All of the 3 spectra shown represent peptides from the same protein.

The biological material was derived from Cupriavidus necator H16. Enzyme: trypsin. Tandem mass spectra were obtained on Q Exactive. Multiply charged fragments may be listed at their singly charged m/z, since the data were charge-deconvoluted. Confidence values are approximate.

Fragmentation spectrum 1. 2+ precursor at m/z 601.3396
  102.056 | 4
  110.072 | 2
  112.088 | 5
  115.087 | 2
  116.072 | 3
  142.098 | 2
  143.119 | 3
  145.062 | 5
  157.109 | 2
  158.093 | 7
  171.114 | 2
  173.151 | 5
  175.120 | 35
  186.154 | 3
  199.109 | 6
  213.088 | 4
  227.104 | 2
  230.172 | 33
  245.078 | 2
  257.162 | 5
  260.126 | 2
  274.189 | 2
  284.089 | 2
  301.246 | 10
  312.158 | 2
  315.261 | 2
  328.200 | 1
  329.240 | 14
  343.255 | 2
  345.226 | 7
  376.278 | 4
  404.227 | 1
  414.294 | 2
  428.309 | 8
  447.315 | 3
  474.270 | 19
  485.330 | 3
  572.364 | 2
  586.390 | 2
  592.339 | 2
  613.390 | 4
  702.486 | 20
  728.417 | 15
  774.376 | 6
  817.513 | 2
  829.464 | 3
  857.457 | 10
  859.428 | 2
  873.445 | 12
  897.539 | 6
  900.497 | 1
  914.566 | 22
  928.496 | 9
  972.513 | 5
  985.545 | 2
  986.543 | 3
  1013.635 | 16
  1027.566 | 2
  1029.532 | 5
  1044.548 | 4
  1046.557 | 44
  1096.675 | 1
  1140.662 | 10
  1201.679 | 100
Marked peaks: 102.056: immonium E; 112.088: immonium R-NH3; 157.109: y1-H2O; 158.093: y1-NH3; 175.120: y1; 230.172: intact tag; 257.162: y2-NH3; 274.189: y2; 301.246: a1; 328.200: y3-NH3; 329.240: b1; 345.226: y3; 428.309: b2; 474.270: y4; 485.330: b3; 592.339: precursor-H2O²⁺; 613.390: b4; 728.417: b5; 774.376: y7; 829.464: a6; 857.457: b6; 873.445: y8; 900.497: a7; 928.496: b7; 1027.566: b8; 1201.679: precursor
Proposed peptide: [+229.1629]-VVGQDEAVR
How sure: 0.99

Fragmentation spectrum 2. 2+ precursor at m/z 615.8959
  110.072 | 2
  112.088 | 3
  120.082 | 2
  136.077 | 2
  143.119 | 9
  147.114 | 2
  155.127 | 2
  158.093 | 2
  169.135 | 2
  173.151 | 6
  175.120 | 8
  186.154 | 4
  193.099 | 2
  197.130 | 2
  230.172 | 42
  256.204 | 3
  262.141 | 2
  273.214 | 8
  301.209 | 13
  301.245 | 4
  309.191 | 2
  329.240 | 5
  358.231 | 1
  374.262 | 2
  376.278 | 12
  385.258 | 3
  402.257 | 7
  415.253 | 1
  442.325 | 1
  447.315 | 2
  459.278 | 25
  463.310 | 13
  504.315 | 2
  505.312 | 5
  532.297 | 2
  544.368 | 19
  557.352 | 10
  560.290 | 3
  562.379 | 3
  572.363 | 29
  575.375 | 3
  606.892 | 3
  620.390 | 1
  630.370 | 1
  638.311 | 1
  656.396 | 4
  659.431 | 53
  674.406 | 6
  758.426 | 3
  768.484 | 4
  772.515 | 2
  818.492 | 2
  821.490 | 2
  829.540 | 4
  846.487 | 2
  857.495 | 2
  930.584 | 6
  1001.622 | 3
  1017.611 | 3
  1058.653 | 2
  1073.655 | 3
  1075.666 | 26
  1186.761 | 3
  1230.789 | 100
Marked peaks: 169.135: int. PV-CO; 197.130: int. PV; 230.172: intact tag; 273.214: a1; 301.209: b1; 374.262: a2; 376.278: y1; 402.257: b2; 459.278: b3; 463.310: y2; 544.368: y3-H2O; 562.379: y3; 572.363: b4; 606.892: precursor-H2O²⁺; 659.431: y4; 768.484: b6; 772.515: y5; 829.540: y6; 930.584: y7; 1230.789: precursor
Proposed peptide: [+229.1629]-ATGIPVSK[+229.1629]
How sure: 0.99

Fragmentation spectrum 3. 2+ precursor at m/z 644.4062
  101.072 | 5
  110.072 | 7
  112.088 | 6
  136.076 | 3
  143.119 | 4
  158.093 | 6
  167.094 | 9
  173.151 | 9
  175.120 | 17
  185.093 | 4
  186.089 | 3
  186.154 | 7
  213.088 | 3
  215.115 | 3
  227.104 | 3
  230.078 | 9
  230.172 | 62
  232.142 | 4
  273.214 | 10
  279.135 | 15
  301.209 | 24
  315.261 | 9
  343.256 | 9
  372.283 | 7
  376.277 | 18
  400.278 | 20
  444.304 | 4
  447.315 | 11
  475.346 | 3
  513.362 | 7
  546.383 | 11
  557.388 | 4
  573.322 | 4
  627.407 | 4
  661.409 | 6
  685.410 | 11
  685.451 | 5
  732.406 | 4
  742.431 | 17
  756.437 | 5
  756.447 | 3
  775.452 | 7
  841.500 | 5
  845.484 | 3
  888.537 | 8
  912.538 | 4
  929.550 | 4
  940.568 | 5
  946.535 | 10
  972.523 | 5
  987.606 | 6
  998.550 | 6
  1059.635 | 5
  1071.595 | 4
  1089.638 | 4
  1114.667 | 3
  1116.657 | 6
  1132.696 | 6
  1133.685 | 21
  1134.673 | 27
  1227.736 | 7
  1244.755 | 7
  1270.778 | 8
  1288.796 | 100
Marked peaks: 230.172: intact tag; 273.214: a1; 301.209: b1; 372.283: a2; 376.277: y1; 400.278: b2; 447.315: y2; 513.362: b3; 546.383: y3; 627.407: b4; 661.409: y4; 742.431: b5; 775.452: y5; 841.500: b6; 888.537: y6; 912.538: b7; 987.606: y7
Proposed peptide: [+229.1629]-AVLNDVAK[+229.1629]
How sure: 0.99

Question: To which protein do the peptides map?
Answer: Chaperone protein ClpB (clpB1, Q0K9H5).

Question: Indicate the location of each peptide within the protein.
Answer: AVLNDVAK (260-267), ATGIPVSK (546-553), VVGQDEAVR (573-581).

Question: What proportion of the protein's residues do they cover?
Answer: That is 25 of 862 residues, so 3%.